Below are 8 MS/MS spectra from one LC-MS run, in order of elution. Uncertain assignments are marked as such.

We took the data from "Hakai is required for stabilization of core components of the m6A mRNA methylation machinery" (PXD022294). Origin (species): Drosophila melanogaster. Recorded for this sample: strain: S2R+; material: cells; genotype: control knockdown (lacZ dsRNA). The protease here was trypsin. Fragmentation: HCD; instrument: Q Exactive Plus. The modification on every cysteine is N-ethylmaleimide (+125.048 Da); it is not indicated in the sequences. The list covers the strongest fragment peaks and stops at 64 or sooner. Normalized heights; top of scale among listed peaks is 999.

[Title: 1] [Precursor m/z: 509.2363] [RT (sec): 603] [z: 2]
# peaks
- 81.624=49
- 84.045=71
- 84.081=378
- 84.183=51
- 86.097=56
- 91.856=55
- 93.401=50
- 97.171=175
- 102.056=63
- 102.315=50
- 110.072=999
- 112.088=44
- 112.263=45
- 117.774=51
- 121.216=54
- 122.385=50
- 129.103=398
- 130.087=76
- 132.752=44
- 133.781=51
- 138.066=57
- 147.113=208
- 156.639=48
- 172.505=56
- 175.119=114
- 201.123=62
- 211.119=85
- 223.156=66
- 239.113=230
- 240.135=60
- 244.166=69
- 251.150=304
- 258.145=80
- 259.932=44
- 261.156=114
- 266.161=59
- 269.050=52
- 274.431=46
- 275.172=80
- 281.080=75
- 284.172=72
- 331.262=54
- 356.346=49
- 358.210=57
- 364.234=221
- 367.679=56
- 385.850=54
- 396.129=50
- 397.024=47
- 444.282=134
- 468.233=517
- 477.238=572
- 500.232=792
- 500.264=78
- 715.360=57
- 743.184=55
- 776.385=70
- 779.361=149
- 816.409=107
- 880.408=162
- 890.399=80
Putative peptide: HTEEVM[Oxidation]QK
Estimated confidence: 70%
Not ruled out: none of these (30%)
Annotation: 84.045 E-H2O immonium, 84.081 K-NH3 immonium, 102.056 E immonium, 110.072 H immonium, 129.103 y1-H2O, 130.087 y1-NH3, 147.113 y1, 211.119 a2, 239.113 b2, 258.145 y2-NH3, 275.172 y2, 358.210 y3-CH4SO, 477.238 prec-CH4SO²⁺, 500.232 prec-H2O²⁺, 715.360 y6-CH4SO, 779.361 y6, 816.409 y7-CH4SO, 880.408 y7

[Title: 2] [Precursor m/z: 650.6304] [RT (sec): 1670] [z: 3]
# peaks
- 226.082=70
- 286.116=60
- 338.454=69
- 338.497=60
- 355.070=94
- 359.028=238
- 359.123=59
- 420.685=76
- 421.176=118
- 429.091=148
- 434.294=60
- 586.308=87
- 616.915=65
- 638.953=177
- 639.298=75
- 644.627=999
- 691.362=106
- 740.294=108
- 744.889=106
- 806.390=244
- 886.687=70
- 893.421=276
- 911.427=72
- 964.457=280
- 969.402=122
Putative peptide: QNEDRNTQASDSSEQLK
Estimated confidence: 90%
Elemental formula: C75H124N26O35 | Precursor error: -1.5 ppm | Explained intensity: 64% | Cleavages seen: 4 of 16 | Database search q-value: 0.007 | Protein's organism: Drosophila melanogaster
Annotation: 226.082 b2-NH3, 359.123 NED internal, 420.685 b7-H2O²⁺, 421.176 b7-NH3²⁺, 644.627 prec-H2O³⁺, 691.362 y6, 740.294 b6-NH3, 806.390 y7, 893.421 y8, 964.457 y9, 969.402 b8-NH3

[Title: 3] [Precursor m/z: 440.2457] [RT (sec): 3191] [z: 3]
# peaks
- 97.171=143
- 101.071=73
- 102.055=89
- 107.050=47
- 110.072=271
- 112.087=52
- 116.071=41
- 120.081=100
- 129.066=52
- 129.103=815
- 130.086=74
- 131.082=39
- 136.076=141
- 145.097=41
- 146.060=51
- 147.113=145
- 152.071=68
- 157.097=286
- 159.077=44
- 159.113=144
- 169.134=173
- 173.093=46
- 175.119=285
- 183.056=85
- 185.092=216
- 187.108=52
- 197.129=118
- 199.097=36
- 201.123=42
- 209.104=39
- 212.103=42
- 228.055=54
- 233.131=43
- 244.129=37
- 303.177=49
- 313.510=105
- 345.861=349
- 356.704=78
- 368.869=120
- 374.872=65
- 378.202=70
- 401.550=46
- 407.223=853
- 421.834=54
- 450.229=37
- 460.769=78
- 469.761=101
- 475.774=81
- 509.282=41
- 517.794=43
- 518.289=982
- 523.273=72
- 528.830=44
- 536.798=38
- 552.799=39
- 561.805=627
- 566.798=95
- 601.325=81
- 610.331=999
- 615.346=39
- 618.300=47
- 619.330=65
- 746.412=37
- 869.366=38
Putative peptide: VPSPHEELVRR
Estimated confidence: 90%
Elemental formula: C57H95N19O17 | Precursor error: -0.0 ppm | Explained intensity: 55% | Cleavages seen: 5 of 10 | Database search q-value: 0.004 | Protein's organism: Drosophila melanogaster
Annotation: 102.055 E immonium, 110.072 H immonium, 112.087 R-NH3 immonium, 169.134 a2, 175.119 y1, 197.129 b2, 345.861 y8³⁺, 374.872 y9³⁺, 407.223 y10³⁺, 469.761 y7²⁺, 509.282 y8-H2O²⁺, 518.289 y8²⁺, 552.799 y9-H2O²⁺, 561.805 y9²⁺, 601.325 y10-H2O²⁺, 610.331 y10²⁺

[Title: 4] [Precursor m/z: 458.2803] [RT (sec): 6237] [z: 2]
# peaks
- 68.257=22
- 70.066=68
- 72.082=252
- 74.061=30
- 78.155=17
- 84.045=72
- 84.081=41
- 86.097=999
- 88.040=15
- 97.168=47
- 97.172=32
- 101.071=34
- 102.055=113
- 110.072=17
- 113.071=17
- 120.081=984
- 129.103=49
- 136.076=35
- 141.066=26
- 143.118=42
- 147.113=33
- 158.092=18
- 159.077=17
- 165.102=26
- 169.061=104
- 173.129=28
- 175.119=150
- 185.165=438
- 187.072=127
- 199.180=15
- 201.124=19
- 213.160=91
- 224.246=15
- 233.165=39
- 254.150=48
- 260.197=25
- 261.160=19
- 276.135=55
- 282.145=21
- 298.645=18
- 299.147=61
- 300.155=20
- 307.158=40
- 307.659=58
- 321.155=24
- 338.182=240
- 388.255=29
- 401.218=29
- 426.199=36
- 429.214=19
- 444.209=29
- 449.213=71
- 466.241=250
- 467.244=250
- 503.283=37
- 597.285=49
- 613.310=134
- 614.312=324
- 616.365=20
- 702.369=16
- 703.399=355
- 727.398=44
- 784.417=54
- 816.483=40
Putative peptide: VISIDGAIK
Estimated confidence: 85%
Not ruled out: IVSIDGAIK (5%)
More than one peptide fits the precursor and some of the fragments.
Elemental formula: C41H74N10O13 | Precursor error: +2.6 ppm | Explained intensity: 38% | Cleavages seen: 7 of 8 | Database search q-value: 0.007 | Protein's organism: Drosophila melanogaster
Annotation (top candidate): 72.082 V immonium, 84.081 K-NH3 immonium, 86.097 L/I immonium, 88.040 D immonium, 129.103 y1-H2O, 147.113 y1, 185.165 a2, 213.160 b2, 260.197 y2, 388.255 y4, 503.283 y5, 616.365 y6, 703.399 y7, 816.483 y8

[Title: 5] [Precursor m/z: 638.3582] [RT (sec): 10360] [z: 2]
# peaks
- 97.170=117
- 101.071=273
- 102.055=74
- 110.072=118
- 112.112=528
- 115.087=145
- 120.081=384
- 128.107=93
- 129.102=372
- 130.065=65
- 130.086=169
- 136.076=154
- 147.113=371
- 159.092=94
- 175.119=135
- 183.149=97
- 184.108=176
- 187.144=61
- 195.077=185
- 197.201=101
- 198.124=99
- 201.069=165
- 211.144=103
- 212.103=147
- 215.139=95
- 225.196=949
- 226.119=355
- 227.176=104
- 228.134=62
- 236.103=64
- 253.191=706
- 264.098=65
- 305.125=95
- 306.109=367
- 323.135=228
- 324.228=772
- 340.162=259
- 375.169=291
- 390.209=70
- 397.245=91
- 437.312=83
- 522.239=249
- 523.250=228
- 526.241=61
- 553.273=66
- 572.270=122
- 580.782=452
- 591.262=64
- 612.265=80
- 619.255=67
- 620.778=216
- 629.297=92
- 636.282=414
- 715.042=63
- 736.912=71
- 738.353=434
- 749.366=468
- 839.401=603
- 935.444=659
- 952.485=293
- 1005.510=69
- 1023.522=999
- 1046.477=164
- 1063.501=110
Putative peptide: LLPIVEHCVK
Estimated confidence: 30%
Not ruled out: none of these (70%)
Annotation: 102.055 E immonium, 110.072 H immonium, 129.102 y1-H2O, 130.086 y1-NH3, 147.113 y1, 227.176 b2, 324.228 b3, 437.312 b4, 839.401 y6, 952.485 y7
Probable second peptide in the scan: NPQWLNFCK/2 at m/z 637.80, with 212.103 b2, 340.162 b3, 375.169 y2, 522.239 y3, 526.241 b4, 636.282 y4, 749.366 y5, 935.444 y6, 1063.501 y7

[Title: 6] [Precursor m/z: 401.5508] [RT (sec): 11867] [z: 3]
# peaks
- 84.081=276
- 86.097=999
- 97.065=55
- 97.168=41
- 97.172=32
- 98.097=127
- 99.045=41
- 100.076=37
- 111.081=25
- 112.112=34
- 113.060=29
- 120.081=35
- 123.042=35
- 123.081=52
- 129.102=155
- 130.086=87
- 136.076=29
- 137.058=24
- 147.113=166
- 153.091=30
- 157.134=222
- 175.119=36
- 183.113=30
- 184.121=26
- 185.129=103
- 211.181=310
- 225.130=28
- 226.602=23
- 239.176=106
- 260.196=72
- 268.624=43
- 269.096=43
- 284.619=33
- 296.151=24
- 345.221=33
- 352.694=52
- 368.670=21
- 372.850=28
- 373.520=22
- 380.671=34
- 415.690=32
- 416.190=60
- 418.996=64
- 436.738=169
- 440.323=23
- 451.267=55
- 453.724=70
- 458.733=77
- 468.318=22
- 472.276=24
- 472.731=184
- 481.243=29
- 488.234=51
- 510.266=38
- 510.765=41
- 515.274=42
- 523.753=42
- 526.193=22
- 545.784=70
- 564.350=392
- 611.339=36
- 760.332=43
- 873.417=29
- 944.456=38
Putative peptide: unidentified

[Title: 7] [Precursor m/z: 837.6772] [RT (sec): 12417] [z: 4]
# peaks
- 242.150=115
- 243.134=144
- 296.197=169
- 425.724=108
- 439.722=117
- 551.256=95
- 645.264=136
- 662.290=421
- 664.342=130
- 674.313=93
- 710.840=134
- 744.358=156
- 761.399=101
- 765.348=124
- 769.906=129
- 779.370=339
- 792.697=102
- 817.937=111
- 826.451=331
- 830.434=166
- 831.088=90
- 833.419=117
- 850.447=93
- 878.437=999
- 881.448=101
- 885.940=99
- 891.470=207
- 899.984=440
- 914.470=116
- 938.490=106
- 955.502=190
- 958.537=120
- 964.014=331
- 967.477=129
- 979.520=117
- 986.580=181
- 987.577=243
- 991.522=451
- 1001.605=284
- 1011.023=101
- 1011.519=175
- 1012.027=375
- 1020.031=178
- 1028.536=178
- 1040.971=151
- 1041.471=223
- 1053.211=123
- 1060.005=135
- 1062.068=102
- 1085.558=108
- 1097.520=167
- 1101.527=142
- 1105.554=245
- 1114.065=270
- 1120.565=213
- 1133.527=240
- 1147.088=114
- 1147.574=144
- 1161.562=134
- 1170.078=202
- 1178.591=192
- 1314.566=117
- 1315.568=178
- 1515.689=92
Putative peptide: none found

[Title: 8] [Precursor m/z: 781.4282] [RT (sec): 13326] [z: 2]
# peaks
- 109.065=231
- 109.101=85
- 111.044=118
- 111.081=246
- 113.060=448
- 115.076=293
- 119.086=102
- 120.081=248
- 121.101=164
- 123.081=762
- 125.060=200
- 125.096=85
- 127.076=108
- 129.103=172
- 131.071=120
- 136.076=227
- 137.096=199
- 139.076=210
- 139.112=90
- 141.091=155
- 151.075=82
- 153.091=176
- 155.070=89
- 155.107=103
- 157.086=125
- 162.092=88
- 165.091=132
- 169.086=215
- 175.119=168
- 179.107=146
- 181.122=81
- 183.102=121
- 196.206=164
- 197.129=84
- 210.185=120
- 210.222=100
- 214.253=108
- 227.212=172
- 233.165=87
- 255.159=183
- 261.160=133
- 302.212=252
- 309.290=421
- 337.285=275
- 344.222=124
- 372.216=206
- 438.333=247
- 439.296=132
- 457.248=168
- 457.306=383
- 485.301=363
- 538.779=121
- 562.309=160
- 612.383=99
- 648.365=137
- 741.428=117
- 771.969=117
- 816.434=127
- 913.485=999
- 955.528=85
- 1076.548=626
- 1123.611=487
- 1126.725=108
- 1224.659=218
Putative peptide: unassigned